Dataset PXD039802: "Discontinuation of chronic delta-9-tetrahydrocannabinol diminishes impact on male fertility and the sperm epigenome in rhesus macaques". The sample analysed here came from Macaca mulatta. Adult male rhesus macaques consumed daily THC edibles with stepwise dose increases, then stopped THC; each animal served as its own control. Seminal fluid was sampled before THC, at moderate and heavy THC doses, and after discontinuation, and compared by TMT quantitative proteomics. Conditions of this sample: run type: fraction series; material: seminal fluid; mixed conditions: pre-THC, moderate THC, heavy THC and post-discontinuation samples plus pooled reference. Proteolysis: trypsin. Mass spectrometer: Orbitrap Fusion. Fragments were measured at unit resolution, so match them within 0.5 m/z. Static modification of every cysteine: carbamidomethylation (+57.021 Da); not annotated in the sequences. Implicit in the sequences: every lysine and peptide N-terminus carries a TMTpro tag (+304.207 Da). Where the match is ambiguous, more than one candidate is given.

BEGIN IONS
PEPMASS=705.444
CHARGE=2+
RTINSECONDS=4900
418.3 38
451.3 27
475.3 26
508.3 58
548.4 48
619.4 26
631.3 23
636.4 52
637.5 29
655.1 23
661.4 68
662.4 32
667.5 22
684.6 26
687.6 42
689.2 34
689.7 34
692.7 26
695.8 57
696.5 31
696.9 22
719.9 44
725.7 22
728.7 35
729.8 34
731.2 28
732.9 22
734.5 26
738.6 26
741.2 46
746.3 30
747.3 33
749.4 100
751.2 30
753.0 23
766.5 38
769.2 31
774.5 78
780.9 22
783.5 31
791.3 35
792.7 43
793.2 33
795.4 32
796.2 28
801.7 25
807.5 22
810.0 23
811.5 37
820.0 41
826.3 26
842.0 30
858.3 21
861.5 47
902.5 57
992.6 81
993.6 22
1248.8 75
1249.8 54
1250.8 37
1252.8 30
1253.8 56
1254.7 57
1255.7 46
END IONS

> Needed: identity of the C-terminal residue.
It is lysine (K).

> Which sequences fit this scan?
LGWIQGK
Confidence: 98%

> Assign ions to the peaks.
y1 451.3
y2 508.3
y3 636.4
y4 749.4
y6 992.6
b1 418.3
b2 475.3
b3 661.4
b4 774.5
b5 902.5
y3-NH3 619.4
prec-H2O 2+ 696.5
b3 M+1 662.4
y6 M+1 993.6

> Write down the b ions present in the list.
b1, b2, b3, b4 and b5.

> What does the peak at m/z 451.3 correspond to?
m/z 451.3: y1, the last residue (K), charge 1+.